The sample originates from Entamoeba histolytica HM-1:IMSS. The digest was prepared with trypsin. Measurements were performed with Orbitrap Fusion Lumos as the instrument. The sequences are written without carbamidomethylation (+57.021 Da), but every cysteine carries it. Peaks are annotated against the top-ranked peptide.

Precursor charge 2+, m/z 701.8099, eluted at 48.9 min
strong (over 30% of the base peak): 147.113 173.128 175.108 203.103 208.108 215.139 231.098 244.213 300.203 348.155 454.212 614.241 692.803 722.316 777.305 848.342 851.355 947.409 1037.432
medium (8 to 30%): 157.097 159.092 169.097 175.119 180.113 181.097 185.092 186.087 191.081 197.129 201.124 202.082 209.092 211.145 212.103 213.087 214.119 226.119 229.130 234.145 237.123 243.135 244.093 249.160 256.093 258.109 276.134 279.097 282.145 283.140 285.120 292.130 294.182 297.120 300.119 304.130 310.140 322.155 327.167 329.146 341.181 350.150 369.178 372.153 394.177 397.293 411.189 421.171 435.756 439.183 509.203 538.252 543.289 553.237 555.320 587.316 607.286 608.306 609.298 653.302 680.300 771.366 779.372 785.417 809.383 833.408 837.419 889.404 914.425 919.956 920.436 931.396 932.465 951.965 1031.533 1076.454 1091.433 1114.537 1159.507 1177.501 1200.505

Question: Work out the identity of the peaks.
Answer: y1 at 147.11 | y2 at 294.18 | y3 at 454.21 | y4 at 614.24 | y5 at 777.31 | y6 at 848.34 | y7 at 947.41 | y8 at 1076.45 | y9 at 1177.50 | b2 at 226.12 | b3 at 327.17 | b2-H2O at 208.11 | b2-NH3 at 209.09 | b3-NH3 at 310.14 | b4-NH3 at 439.18 | b5-NH3 at 538.25 | b6-H2O at 608.31 | b7-H2O at 771.37 | b8-H2O at 931.40 | b9-H2O at 1091.43 | precursor-H2O^2 at 692.80

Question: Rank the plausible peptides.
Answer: QPTEVAYCCFK 99%
Further peaks fit a co-eluting peptide: TTYWENVDCSK, 2+, precursor 701.80. Ions: b2 at 203.10 | y2 at 234.15 | y3 at 394.18 | y4 at 509.20 | y6 at 722.32 | y7 at 851.36 | y8 at 1037.43 | y9 at 1200.51